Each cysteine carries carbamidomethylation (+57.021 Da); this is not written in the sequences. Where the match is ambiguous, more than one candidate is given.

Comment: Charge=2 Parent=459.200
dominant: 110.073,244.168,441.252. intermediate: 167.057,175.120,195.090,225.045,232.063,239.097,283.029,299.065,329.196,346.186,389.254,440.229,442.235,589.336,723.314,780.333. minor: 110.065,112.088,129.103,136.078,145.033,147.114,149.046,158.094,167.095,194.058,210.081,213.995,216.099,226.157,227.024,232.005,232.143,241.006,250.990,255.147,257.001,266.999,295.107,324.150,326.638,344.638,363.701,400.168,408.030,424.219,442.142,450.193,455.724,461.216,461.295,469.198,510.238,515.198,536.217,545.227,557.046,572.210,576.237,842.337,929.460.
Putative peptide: HGFDDNGR - almost certain, 99%
Mods: none | Calculated mass: 916.3787 Da
Labelled peaks:
* 110.073 = imm H
* 112.088 = imm R-NH3
* 158.094 = y1-NH3
* 167.095 = a2
* 175.120 = y1
* 195.090 = b2
* 232.143 = y2
* 324.150 = b3-H2O
* 346.186 = y3
* 450.193 = parent-H2O^2+
* 461.216 = y4
* 572.210 = b5
* 576.237 = y5
* 723.314 = y6
* 780.333 = y7

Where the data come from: Organism: Homo sapiens. Which fragmentation method? HCD.